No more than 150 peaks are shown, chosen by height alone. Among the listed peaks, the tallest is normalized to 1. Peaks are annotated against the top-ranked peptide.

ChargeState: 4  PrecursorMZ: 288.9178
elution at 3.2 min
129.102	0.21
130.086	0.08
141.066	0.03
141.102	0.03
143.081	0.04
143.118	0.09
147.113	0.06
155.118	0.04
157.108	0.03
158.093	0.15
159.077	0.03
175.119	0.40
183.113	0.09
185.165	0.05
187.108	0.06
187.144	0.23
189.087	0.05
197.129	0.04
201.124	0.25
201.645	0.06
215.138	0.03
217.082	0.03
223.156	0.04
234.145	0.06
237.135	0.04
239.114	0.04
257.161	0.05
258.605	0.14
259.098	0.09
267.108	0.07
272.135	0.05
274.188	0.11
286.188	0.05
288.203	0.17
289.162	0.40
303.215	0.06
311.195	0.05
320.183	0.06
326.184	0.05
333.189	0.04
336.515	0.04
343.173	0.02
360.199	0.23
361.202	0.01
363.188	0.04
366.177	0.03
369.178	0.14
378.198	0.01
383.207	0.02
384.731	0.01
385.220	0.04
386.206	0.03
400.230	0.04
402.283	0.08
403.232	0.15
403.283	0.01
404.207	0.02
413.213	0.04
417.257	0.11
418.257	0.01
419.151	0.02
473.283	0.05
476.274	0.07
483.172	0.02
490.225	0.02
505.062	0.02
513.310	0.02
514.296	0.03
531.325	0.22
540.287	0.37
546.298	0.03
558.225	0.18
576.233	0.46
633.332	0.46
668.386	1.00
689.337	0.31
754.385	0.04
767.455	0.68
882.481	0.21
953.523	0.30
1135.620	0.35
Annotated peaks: [(129.10, "y1-18"), (130.09, "y1-17"), (147.11, "y1"), (183.11, "b2-17"), (201.65, "y3^2+"), (257.16, "y4-18^2+"), (286.19, "y2-17"), (303.22, "y2"), (326.18, "y5-17^2+"), (366.18, "int(VHE)"), (369.18, "b4-17"), (385.22, "int(EVR)"), (386.21, "b4"), (402.28, "y3"), (403.28, "y3 13C"), (513.31, "y4-18"), (514.30, "y4-17"), (531.33, "y4"), (668.39, "y5"), (767.46, "y6"), (882.48, "y7"), (953.52, "y8")]
Peptide call: KAADVHEVRK
Certainty: high
Modifications: none; Molecular formula: C49H85N17O15; Monoisotopic mass: 1151.6411 Da; Precursor mass error: +0.9 ppm; Explained intensity: 36%; Bonds covered: 8 of 9; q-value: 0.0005; Precursor neutral mass: 1151.642 Da

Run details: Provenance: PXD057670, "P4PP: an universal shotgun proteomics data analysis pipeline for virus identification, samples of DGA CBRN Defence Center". Sample details: strain: Vero; material: cell culture supernatant; extract: SP3 bead-based trypsin digest. Digestion of the proteins employed trypsin. Analysis was carried out on Q Exactive.